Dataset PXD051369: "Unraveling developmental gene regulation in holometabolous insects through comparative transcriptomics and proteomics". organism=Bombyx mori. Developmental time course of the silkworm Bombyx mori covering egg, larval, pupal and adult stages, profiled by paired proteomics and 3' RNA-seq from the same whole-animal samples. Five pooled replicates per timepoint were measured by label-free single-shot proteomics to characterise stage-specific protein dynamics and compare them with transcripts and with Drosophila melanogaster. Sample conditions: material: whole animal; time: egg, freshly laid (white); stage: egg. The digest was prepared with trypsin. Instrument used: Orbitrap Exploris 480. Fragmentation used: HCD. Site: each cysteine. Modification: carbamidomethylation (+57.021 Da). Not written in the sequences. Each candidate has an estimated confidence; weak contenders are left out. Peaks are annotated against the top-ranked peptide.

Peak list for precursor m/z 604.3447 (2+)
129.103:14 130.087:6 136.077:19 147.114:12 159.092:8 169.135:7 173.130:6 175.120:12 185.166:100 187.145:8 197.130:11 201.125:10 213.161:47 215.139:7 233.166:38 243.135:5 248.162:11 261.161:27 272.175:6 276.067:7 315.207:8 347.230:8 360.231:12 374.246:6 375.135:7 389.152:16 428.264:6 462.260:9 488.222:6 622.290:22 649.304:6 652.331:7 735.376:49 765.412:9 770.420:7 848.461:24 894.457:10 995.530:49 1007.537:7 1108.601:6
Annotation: 147.114 y1, 248.162 y2, 347.230 y3, 462.260 y4, 622.290 y5, 735.376 y6, 848.461 y7, 995.530 y8, 213.161 b2, 360.231 b3, 129.103 y1-18, 130.087 y1-17, 185.166 a2, 233.166 int IF-28, 261.161 int IF, 276.067 int CD, 374.246 int IFI, 375.135 int CDV, 389.152 int LCD, 488.222 int LCDV
Proposed peptide: VIFILCDVTK
Match confidence: 0.99
Molecular formula: C56H94N12O15S
Precursor error: +5.5 ppm
Matched intensity: 74%
Backbone bonds with an ion: 8 of 9
Source protein: Alcohol dehydrogenase (101745452, A0A8R2AM10)
Protein positions: 82-91
Probable co-eluting peptide: VTLELFCGIR/2 at m/z 604.33, with 175.120 y1, 201.125 b2, 652.331 y5, 765.412 y6, 894.457 y7, 1007.537 y8